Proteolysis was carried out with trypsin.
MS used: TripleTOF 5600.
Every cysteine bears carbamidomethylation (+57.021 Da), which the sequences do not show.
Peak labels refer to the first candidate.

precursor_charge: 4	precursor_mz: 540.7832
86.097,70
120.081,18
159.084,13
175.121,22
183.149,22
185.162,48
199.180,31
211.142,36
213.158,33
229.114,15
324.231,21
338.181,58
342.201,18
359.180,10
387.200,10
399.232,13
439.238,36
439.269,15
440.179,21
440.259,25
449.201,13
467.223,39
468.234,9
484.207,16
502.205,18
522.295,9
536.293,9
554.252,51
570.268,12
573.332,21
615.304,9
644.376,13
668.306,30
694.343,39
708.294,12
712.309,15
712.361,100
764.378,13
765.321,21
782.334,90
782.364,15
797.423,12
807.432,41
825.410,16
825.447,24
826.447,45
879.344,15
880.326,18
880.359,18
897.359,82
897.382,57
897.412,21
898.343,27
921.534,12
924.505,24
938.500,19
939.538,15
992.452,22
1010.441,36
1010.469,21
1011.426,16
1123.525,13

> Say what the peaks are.
175.121: y1
338.181: y2
467.223: y3
554.252: y4
668.306: y5
782.334: y7
897.359: y8
1010.441: y9
1123.525: y10
213.158: b2
924.505: b9
708.294: y6-NH3
765.321: y7-NH3
879.344: y8-H2O
880.326: y8-NH3
440.179: y8-H2O++
992.452: y9-H2O
185.162: a2
183.149: int(PL-CO)
211.142: int(PL)
342.201: int(LLD)
86.097: imm L/I

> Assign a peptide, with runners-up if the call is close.
LVPLLDTGDIIIDGGNSEYR (prob. 99%)

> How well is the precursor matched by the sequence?
Error in ppm: -3.4 (calculated m/z 540.7850).

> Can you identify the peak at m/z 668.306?
m/z 668.306 represents y5, namely the last 5 residues (NSEYR), charge 1+.

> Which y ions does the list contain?
y1, y2, y3, y4, y5, y7, y8, y9 and y10.

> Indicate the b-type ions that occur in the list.
b2 and b9.